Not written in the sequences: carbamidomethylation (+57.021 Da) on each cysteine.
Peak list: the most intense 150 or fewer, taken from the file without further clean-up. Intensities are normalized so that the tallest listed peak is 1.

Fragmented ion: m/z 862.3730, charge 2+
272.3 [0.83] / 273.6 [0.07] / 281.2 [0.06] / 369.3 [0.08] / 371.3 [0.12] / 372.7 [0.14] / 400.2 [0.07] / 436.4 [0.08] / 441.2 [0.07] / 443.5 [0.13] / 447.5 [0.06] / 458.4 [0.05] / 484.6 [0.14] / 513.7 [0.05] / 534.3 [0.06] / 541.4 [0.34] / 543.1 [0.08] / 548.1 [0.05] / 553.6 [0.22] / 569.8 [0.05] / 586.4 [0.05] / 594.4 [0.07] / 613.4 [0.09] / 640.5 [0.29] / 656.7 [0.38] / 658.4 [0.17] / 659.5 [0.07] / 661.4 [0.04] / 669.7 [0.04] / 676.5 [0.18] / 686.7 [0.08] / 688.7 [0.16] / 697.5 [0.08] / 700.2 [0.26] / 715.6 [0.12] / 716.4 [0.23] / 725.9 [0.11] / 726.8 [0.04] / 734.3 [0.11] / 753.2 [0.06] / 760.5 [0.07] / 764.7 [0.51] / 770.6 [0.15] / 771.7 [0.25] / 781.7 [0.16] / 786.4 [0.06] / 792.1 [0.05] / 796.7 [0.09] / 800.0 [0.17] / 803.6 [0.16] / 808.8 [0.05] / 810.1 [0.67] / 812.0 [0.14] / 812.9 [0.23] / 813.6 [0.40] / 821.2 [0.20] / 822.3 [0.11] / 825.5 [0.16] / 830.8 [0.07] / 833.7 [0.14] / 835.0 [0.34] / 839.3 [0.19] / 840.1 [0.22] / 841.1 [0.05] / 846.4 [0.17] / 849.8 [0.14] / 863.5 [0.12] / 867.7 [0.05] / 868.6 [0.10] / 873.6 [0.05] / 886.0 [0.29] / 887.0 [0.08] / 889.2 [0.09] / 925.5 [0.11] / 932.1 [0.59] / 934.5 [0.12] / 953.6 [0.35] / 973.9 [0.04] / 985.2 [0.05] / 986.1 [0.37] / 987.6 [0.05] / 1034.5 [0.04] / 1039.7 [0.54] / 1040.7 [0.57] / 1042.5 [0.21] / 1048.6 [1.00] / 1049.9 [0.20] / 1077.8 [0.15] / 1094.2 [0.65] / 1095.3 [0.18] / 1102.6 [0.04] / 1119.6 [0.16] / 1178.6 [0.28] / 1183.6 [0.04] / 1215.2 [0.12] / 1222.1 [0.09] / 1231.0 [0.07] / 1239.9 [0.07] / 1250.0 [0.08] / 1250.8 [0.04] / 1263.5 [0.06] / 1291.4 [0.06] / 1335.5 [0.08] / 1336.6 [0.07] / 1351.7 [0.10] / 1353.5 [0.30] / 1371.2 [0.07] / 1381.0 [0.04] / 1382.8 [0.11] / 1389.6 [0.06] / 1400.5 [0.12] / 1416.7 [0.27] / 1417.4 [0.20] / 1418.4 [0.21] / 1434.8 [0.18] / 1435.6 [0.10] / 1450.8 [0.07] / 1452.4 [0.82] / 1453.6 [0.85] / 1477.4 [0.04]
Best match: N[Deamidated]STGDEAYNDN[Deamidated]GLVPR (very high, 98%)
Modified residues: deamidation on N1 and deamidation on N11; Calculated monoisotopic mass: 1722.7333 Da; Mass error: -1.1 ppm; Intensity explained: 24%; Bonds covered: 9 of 15; Source protein: Delta-aminolevulinic acid dehydratase 1, chloroplastic (HEMB1, Q9SFH9); Precursor neutral mass: 1722.731 Da; Residues whose order the peaks leave open: N1-E6, P15-R16
What each peak is: 272.3 (y2) | 371.3 (y3) | 484.6 (y4) | 541.4 (y5) | 656.7 (y6) | 771.7 (y7) | 443.5 (y8++) | 1048.6 (y9) | 1119.6 (y10) | 676.5 (b7) | 839.3 (b8) | 953.6 (b9) | 1183.6 (b11) | 1353.5 (b13) | 867.7 (y8-H2O) | 1102.6 (y10-NH3) | 458.4 (b5-H2O) | 658.4 (b7-H2O) | 1335.5 (b13-H2O) | 1434.8 (b14-H2O)

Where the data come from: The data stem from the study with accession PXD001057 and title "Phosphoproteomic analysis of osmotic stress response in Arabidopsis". The analysed material came from Arabidopsis thaliana. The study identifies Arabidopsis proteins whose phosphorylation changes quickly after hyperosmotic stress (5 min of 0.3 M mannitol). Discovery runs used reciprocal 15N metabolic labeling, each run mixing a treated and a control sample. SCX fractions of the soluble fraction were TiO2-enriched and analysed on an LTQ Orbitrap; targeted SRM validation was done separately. Seedlings grown in liquid culture 10 d with 14N or 15N nitrogen; mixed 1:1 (treated/control); soluble proteins methanol/chloroform precipitated, trypsin digested, SCX fractionated, TiO2 phosphopeptide enrichment, LC-MS/MS on LTQ Orbitrap. The sample: strain: Columbia-0; genotype: wild type; time: 10 d growth, 5 min treatment; medium: modified Murashige and Skoog liquid medium with 1% sucrose; extract: soluble fraction, phosphopeptides enriched by TiO2; fraction: SCX fraction 6. Measurements were performed with LTQ Orbitrap as the instrument. MS2 resolution: low (0.5 m/z tolerance).